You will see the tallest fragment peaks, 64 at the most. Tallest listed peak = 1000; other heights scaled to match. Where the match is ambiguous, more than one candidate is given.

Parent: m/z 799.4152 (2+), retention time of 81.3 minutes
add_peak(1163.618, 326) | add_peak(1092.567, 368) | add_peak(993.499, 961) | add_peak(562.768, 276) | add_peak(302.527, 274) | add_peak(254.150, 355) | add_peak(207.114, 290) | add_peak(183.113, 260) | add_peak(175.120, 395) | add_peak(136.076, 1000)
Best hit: LSAYAVAEEQTFLR 90%
Explained intensity: 81%
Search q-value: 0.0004
Neutral mass: 1596.816 Da
Order not fixed by the main ion series: L1-Y4, A7-L13
Peak labels: Imm-Y (136.08) | y1 (175.12) | b2-H2O (183.11) | b3-H2O (254.15) | y8 (993.50) | y9 (1092.57) | y10 (1163.62)

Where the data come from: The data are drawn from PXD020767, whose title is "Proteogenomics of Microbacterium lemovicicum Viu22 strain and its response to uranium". Sample from Microbacterium sp. LEw-1055. Conditions of this sample: strain: Viu22. Proteolytic enzyme: trypsin. Instrument = Q Exactive HF.